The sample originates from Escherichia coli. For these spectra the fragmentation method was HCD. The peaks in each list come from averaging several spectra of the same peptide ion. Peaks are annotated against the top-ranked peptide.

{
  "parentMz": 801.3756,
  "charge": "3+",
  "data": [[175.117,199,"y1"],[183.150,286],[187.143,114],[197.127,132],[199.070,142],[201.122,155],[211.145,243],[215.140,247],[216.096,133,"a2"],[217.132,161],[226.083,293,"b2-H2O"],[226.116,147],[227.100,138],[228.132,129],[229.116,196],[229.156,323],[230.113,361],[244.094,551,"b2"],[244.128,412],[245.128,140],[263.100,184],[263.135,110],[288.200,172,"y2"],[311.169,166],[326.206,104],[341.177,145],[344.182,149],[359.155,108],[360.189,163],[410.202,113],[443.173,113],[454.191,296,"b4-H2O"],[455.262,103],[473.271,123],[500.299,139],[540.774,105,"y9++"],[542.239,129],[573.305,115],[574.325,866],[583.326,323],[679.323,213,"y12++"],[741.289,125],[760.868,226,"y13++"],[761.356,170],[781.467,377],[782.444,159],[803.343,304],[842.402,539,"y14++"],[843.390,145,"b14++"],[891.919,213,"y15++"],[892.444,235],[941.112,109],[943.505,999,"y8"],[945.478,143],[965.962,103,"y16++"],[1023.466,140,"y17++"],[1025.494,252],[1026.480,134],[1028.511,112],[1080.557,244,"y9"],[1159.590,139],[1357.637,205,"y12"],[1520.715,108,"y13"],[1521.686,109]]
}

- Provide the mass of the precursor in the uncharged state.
  2401.105 Da = 3 × (m/z − 1.00728).

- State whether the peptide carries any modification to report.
  Yes, list deamidation on F5.

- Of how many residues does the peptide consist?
  Number of residues: 20.

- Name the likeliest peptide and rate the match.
    ENIDF(+0.98)VYYGGYHPEMGQILR, probability 0.99